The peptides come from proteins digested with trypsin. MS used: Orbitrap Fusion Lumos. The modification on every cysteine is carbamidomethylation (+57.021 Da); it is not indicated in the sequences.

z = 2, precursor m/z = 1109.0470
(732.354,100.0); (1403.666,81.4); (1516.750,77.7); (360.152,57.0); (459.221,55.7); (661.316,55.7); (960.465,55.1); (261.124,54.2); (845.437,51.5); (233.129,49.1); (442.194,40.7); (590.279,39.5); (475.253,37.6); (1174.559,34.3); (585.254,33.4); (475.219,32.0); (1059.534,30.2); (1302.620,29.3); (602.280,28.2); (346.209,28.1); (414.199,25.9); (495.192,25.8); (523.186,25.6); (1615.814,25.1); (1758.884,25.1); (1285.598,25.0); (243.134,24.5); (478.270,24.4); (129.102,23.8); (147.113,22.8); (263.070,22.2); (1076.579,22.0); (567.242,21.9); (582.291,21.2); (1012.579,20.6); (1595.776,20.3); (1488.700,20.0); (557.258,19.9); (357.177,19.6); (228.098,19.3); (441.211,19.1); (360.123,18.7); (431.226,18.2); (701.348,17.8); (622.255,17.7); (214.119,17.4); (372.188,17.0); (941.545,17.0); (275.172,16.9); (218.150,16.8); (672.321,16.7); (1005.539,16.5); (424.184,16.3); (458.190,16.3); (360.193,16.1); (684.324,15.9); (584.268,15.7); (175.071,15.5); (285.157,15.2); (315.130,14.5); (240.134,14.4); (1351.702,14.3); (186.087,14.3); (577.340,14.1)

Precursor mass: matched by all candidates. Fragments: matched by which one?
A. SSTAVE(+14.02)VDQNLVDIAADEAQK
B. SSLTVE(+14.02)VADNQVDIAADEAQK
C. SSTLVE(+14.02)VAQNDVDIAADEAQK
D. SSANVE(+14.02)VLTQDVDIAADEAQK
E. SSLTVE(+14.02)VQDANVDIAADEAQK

The answer is D, SSANVE(+14.02)VLTQDVDIAADEAQK. Matched b and y ion counts: 11 for A, 11 for B, 12 for C, 21 for D and 11 for E.

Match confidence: 90%
Annotation: y1-H2O at 129.102, y1 at 147.113, b2 at 175.071, internal AN at 186.087, internal NV at 214.119, b3-H2O at 228.098, internal VE(+14.02) at 243.134, y2 at 275.172, internal ANV at 285.157, y3 at 346.209, internal NVE(+14.02) at 357.177, b4 at 360.152, internal SANV at 372.188, a5 at 431.226, b5-H2O at 441.211, b5-NH3 at 442.194, internal QDVD at 458.190, b5 at 459.221, y4 at 475.253, b6-H2O at 584.268, b6-NH3 at 585.254, y5 at 590.279, b6 at 602.280, y6 at 661.316, b7-NH3 at 684.324, b7 at 701.348, y7 at 732.354, y8 at 845.437, y9 at 960.465, y10 at 1059.534, y11 at 1174.559, y12-NH3 at 1285.598, y12 at 1302.620, y13 at 1403.666, y14 at 1516.750, y15 at 1615.814, y16 at 1758.884